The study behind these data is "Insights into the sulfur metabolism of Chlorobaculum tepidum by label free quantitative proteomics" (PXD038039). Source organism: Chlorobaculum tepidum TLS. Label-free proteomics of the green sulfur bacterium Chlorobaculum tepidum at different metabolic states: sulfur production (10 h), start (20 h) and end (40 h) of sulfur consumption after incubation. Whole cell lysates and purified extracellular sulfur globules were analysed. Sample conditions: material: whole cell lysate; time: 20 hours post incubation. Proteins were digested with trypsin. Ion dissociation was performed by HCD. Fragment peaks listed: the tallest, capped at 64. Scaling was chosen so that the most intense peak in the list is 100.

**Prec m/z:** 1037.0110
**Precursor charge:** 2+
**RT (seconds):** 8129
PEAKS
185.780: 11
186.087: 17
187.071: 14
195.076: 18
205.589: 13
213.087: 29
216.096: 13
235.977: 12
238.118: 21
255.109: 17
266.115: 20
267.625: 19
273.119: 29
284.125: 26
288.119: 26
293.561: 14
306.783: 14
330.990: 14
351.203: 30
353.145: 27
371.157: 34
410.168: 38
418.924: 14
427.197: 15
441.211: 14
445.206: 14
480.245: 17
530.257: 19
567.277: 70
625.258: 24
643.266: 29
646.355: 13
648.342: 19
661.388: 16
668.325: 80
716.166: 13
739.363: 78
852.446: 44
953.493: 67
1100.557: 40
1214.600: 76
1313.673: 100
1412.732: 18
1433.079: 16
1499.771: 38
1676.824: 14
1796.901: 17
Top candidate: ETASGQSVVNFTLATSEGFK (almost certain)
Chemical formula: C90H141N23O33
Theoretical neutral mass: 2072.0062 Da
Explained intensity: 66%
Backbone bonds with an ion: 12 of 19
From protein: Single-stranded DNA-binding protein 1 (ssb1, Q8KB47)
Position in protein: 22-41
Precursor neutral mass: 2072.007 Da
Peak assignments: y3 +GFK = 351.203 | y4 +E = 480.245 | y5 +S = 567.277 | y6 +T = 668.325 | y7 +A = 739.363 | y8 +L = 852.446 | y9 +T = 953.493 | y10 +F = 1100.557 | y11 +N = 1214.600 | y12 +V = 1313.673 | y13 +V = 1412.732 | y14 +S = 1499.771 | b2-18 = 213.087 | b3-18 = 284.125 | b4-18 = 371.157 | b7-18 = 643.266 | int. GQ = 186.087 | int. EG = 187.071 | int. QS = 216.096 | int. SGQ-18 = 255.109 | int. SGQ = 273.119